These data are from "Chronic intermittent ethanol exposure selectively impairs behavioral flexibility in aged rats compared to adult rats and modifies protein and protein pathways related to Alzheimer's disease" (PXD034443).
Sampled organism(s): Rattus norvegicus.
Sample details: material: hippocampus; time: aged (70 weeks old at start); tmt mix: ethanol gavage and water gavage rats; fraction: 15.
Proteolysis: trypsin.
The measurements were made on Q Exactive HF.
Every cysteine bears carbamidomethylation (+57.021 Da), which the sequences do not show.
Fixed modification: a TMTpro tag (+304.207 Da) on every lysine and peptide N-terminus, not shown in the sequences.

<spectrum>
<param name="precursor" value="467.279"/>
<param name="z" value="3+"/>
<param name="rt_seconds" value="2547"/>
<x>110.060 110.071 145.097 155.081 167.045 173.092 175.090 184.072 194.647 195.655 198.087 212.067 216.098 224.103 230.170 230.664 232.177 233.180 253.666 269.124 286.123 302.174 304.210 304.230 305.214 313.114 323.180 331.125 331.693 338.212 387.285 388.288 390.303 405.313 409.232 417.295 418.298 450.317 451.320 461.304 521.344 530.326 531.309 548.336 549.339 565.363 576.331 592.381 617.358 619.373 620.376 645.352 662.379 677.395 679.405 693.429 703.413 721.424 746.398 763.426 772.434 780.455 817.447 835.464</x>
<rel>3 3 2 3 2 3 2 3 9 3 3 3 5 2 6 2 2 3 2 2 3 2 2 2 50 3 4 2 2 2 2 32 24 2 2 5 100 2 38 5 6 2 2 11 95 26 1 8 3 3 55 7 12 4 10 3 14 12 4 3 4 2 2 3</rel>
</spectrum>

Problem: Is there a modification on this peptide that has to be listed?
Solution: No, none to report.

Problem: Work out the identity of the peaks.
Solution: 451.320 (y1), 565.363 (y2), 679.405 (y3), 780.455 (y4), 418.298 (b1), 549.339 (b2), 620.376 (b3), 721.424 (b4), 835.464 (b5), 548.336 (y2-17), 662.379 (y3-17), 331.693 (y3-17^2), 763.426 (y4-17), 703.413 (b4-18), 390.303 (a1), 521.344 (a2), 592.381 (a3), 693.429 (a4), 145.097 (int. AT-28), 155.081 (int. AT-18), 173.092 (int. AT), 198.087 (int. TN-18), 216.098 (int. TN), 305.214 (whole tag)

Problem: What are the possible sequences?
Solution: {"IMATNNK": 0.99}

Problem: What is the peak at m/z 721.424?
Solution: m/z 721.424: b4, the first 4 residues (IMAT), charge 1+.

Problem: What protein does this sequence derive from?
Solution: Thioredoxin reductase 1, cytoplasmic (Txnrd1, O89049), residues 140 to 146.

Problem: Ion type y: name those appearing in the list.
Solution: y1, y2, y3 and y4.

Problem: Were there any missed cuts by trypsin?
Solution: Missed sites: 0.